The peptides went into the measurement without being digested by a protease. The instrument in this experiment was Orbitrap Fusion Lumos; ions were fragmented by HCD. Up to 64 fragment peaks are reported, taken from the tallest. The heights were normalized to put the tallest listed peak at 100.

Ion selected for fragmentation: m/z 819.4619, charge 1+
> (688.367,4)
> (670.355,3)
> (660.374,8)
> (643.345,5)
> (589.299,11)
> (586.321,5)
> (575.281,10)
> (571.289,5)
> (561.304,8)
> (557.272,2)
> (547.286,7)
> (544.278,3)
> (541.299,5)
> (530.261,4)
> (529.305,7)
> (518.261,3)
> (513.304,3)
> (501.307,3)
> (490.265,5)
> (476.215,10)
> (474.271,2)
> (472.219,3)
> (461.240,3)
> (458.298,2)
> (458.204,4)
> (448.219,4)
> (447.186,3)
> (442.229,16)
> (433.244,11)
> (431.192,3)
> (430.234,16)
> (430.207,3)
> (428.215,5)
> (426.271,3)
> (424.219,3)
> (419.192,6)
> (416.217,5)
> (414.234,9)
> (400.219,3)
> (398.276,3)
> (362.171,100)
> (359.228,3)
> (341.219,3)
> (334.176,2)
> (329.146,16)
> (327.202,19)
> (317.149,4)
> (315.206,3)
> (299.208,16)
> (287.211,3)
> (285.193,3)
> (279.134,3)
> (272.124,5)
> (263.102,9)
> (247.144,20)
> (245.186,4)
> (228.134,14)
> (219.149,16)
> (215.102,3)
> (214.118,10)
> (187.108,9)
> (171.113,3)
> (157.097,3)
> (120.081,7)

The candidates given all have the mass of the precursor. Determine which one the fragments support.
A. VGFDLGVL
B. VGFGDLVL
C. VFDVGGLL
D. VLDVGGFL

C
b and y ions matched in the spectrum: 4 for A, 4 for B, 9 for C and 2 for D.

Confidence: almost certain, 99%
Matched peaks: 245.186 [y2], 359.228 [y4], 458.298 [y5], 247.144 [b2], 362.171 [b3], 461.240 [b4], 518.261 [b5], 575.281 [b6], 688.367 [b7], 341.219 [y4-H2O], 557.272 [b6-H2O], 670.355 [b7-H2O], 219.149 [a2], 334.176 [a3], 433.244 [a4], 490.265 [a5], 547.286 [a6], 660.374 [a7], 214.118 [int VGG], 228.134 [int GGL], 272.124 [int DVG], 327.202 [int VGGL], 329.146 [int DVGG], 419.192 [int FDVG], 120.081 [imm F]